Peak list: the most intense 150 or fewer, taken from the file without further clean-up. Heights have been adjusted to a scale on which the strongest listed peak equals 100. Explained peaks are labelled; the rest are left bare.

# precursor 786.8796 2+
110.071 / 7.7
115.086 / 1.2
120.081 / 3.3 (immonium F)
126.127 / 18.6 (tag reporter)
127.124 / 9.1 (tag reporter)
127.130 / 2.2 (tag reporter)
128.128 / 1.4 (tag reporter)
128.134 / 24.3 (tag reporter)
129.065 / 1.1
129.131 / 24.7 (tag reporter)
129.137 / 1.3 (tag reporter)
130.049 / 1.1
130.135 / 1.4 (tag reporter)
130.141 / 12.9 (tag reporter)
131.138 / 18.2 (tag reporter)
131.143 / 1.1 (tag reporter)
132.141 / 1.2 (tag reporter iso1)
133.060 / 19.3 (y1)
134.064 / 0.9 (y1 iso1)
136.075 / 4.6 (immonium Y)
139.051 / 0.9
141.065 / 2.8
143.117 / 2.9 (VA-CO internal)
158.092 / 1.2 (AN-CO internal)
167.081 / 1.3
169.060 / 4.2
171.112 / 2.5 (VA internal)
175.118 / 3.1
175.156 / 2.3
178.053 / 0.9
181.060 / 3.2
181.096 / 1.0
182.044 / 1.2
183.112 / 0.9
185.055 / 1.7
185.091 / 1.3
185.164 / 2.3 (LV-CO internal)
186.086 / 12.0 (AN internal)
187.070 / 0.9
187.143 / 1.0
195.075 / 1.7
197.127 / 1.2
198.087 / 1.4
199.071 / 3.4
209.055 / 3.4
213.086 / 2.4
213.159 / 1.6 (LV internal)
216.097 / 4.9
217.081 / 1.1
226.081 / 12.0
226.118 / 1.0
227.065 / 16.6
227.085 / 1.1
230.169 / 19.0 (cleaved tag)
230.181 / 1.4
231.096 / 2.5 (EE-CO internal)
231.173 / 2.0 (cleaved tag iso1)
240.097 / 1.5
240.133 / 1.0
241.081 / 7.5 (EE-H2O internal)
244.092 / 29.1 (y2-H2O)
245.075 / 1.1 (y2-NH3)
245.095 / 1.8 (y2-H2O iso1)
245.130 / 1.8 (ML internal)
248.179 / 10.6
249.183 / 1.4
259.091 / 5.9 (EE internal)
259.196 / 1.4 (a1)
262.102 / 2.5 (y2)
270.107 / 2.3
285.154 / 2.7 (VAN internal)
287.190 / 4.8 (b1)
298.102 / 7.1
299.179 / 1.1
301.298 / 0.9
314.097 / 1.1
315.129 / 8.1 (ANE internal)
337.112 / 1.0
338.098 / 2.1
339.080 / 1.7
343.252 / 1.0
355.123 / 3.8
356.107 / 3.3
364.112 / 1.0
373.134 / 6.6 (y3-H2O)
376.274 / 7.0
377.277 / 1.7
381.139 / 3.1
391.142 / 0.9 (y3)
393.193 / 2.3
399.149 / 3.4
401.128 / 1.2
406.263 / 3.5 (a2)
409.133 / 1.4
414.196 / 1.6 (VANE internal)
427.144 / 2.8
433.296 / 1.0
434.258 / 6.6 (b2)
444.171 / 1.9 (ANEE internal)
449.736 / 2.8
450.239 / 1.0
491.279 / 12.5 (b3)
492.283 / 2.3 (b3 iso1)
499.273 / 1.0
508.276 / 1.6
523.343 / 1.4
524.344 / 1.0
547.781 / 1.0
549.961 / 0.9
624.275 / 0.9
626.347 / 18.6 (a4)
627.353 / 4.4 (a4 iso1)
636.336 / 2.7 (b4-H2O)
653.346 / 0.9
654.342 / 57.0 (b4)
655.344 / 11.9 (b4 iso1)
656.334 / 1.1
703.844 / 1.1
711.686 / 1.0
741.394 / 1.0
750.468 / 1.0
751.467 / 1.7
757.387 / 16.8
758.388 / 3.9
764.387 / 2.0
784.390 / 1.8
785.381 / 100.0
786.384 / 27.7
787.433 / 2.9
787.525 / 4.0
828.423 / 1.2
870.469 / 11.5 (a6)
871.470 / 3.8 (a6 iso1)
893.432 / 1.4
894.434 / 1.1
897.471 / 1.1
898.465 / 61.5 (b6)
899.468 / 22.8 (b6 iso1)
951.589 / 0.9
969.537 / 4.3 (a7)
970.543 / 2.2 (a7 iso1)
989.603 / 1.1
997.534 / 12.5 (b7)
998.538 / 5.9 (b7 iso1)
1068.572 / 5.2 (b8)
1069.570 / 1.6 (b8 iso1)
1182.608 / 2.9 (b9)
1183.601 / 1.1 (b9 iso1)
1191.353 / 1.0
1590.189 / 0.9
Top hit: [TMT6plex]-GFGYMLVANEEN - 99%
Modified residues: a TMT 6/10/11-plex tag on the N-terminus; Calculated mass: 1571.7493 Da; Precursor error: -2.9 ppm; Bond coverage: 10 of 11; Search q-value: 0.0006; Neutral mass: 1571.745 Da

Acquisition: enzyme=trypsin.